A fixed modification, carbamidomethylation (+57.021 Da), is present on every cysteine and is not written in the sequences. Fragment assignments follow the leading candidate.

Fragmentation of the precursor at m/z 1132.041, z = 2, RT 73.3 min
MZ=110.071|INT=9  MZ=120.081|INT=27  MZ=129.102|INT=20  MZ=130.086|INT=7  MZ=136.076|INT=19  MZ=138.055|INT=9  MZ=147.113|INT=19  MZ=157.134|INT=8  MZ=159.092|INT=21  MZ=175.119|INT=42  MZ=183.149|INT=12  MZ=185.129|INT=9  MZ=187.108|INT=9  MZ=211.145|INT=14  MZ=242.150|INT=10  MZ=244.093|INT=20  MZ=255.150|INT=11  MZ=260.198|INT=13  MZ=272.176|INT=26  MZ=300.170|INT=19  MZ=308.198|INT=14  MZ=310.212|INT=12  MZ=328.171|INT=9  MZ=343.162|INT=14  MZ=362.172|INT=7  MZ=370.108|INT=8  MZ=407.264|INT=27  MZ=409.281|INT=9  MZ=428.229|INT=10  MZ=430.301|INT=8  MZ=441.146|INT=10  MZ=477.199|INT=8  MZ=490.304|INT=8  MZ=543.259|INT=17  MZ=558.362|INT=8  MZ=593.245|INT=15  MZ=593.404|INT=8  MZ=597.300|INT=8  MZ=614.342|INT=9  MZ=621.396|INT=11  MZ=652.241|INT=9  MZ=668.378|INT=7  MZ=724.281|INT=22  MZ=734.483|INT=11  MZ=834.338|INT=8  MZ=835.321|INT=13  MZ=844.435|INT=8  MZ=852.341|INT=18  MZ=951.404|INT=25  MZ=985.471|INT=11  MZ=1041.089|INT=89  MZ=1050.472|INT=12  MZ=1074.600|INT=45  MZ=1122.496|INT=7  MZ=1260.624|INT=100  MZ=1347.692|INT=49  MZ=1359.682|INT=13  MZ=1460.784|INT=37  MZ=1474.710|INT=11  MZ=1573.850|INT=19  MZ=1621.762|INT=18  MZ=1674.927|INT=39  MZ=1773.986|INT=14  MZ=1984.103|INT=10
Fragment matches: y1 +K 147.11, y5 593.25, y6 +M 724.28, y7 +Q 852.34, y8 +V 951.40, y9 +V 1050.47, y11 +PL 1260.62, y12 +V 1359.68, y13 +D 1474.71, y14 +F 1621.76, b2 +WL 300.17, b3 +Q 428.23, b4 +D 543.26, y1-H2O 129.10, y1-NH3 130.09, y7-H2O 834.34, y7-NH3 835.32, b8-H2O 985.47, a2 272.18, int. VPL 310.21, int. QDV 343.16, int. DVF 362.17, int. VPLV 409.28, int. DVFD 477.20, int. PLVVQM 668.38, Imm-F 120.08, Imm-W 159.09
Best hit: WLQDVFDVPLVVQMSDDEK
Probability correct: 90%
Mods: none
Chemical formula: C102H155N23O33S
Monoisotopic mass: 2262.0878 Da
Bond coverage: 13 of 18
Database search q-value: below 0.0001
Organism: Oryctolagus cuniculus

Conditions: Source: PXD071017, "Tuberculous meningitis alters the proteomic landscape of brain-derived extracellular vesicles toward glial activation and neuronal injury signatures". The sample analysed here came from Oryctolagus cuniculus. Brain tissue EVs isolated by differential centrifugation and size exclusion chromatography; SDS solubilization, trypsin/LysC digestion, C18 desalting; nanoLC-MS/MS on Orbitrap Exploris 240, 110 min gradient, label-free. Conditions of this sample: material: brain-derived extracellular vesicles. Proteins were subjected to digestion with trypsin. Acquired on Orbitrap Exploris 240.